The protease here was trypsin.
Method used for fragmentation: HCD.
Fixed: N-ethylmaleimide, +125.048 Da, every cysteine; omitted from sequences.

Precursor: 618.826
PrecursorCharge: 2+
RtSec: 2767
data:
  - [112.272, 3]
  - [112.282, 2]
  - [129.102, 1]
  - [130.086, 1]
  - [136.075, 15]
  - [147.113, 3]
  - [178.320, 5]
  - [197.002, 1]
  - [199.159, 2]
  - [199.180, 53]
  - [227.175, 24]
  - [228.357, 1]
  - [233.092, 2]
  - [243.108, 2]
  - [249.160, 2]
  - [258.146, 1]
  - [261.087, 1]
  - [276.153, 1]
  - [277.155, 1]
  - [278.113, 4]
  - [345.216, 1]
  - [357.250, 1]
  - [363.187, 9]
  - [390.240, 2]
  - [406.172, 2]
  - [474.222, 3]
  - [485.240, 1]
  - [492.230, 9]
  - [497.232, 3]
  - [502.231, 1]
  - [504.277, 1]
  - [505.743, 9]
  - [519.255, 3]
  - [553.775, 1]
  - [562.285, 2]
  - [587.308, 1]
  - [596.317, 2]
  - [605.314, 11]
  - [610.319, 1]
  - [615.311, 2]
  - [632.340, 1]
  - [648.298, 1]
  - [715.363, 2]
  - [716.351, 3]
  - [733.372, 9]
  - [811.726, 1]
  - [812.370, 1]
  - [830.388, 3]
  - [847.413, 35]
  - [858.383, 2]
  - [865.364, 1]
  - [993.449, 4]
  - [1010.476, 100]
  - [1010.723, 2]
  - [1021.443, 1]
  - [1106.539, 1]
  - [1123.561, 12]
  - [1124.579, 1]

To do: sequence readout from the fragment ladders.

The precursor appears at m/z 618.826 with charge 2+; its neutral mass is 1235.637 Da.

From the C-terminus, the y series, with water plus one proton (19.018) as its origin:
y1 147.113: +128.095 = K
y2 276.153: +129.040 = E
y3 363.187: +87.034 = S
y4 492.230: +129.043 = E
y5 605.314: +113.084 = L/I
y6 733.372: +128.058 = Q
y7 847.413: +114.041 = N
y8 1010.476: +163.063 = Y
y9 1123.561: +113.085 = L/I
Gap between the last y ion and the whole peptide (MH+): 113.08 = L/I

Starting from a proton (1.007), the b series reads from the N-terminus:
b2 227.175: +226.168 = perhaps L/I + L/I
b3 390.240: +163.065 = Y
b4 504.277: +114.037 = N
b5 632.340: +128.063 = Q

LLYNQLESEK matches; calculated mass 1235.640 Da. The ladders do not distinguish L from I.

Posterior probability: 99%
Assignments:
| m/z | ion |
|---|---|
| 147.11 | y1 |
| 276.15 | y2 |
| 363.19 | y3 |
| 492.23 | y4 |
| 605.31 | y5 |
| 733.37 | y6 |
| 847.41 | y7 |
| 1010.48 | y8 |
| 505.74 | y8^2 |
| 1123.56 | y9 |
| 562.29 | y9^2 |
| 227.18 | b2 |
| 390.24 | b3 |
| 504.28 | b4 |
| 632.34 | b5 |
| 129.10 | y1-H2O |
| 130.09 | y1-NH3 |
| 258.15 | y2-H2O |
| 474.22 | y4-H2O |
| 587.31 | y5-H2O |
| 715.36 | y6-H2O |
| 716.35 | y6-NH3 |
| 830.39 | y7-NH3 |
| 993.45 | y8-NH3 |
| 497.23 | y8-NH3^2 |
| 1106.54 | y9-NH3 |
| 553.78 | y9-NH3^2 |
| 615.31 | b5-NH3 |
| 199.18 | a2 |
| 610.32 | precursor-NH3^2 |
| 243.11 | internal NQ |
| 249.16 | internal LY-CO |
| 277.16 | internal LY |
| 278.11 | internal YN |
| 406.17 | internal YNQ |
| 519.26 | internal LYNQ |
| 136.08 | imm. Y |